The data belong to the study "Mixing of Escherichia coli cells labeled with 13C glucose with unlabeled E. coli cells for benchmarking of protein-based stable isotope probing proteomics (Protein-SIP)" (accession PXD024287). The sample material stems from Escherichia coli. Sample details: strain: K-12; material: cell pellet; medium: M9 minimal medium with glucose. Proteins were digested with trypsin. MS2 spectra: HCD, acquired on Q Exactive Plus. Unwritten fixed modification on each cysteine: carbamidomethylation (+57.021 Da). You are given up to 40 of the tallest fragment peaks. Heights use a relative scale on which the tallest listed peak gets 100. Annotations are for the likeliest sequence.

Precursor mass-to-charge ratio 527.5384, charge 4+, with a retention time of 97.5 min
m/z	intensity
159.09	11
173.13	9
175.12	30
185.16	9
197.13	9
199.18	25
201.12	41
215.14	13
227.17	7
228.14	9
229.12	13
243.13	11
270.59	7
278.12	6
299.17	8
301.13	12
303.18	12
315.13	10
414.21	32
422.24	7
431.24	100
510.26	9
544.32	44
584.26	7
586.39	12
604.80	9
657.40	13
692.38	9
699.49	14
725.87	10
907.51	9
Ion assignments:
y1: 175.12
internal LL-28: 199.18
internal LE-28: 215.14
internal LL: 227.17
internal LE: 243.13
y2: 303.18
y3-17: 414.21
y3: 431.24
y4: 544.32
b11(2+): 604.80
y5: 657.40
b7: 692.38
b13(2+): 725.87
First choice: GVDVHALKEQMLELLQQR - good
Modifications: none
Calculated mass: 2106.1256 Da
Mass error: -0.5 ppm
Matched intensity: 61%
Bond coverage: 7 of 17
Protein match: Quinone-dependent D-lactate dehydrogenase (dld, P06149)
Organism: Escherichia coli